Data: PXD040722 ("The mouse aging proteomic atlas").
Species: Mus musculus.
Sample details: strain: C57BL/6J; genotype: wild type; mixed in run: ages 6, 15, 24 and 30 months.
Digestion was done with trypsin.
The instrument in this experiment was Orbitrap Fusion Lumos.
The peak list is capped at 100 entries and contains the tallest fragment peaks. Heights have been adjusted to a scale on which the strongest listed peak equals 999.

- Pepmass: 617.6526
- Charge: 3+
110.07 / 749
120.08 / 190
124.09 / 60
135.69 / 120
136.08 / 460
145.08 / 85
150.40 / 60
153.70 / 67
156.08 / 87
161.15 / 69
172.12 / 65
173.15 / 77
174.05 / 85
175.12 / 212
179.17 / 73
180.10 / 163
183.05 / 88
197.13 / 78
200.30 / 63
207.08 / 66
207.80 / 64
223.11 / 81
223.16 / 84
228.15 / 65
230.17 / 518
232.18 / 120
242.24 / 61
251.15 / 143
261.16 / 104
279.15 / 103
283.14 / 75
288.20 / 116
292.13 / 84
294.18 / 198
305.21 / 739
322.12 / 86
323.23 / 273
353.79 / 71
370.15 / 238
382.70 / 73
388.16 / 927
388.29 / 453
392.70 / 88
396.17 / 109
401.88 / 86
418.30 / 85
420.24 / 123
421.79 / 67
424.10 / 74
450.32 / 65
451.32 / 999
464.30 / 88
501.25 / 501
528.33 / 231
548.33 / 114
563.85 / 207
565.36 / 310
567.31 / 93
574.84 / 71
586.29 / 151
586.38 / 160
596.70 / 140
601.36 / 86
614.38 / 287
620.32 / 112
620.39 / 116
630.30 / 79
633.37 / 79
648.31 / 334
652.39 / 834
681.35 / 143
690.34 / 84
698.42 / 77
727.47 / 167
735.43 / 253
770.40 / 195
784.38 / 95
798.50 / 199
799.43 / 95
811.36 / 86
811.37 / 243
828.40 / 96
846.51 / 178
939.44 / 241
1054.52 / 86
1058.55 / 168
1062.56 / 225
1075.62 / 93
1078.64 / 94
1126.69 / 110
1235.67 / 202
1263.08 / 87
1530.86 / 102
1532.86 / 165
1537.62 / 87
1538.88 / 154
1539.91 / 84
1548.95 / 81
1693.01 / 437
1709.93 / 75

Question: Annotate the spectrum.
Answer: 110.07 (imm(H)), 120.08 (imm(F)), 136.08 (imm(Y)), 223.11 (a2), 305.21 (cleaved tag), 370.15 (b3-H2O), 388.16 (b3), 451.32 (y1), 501.25 (b4), 548.33 (y2-NH3), 565.36 (y2), 620.32 (a5), 630.30 (b5-H2O), 648.31 (b5), 652.39 (y3), 735.43 (y4-CH4SO), 799.43 (y4), 811.37 (b6), 939.44 (b7)

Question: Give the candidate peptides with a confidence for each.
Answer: SYHIFYQIM[Oxidation]SNK[TMTpro] [near certain]

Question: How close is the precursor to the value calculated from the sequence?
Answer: The calculated m/z equals 617.6525; accordingly, the error equals +0.1 ppm.

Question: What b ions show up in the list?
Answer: b3, b4, b5, b6 and b7.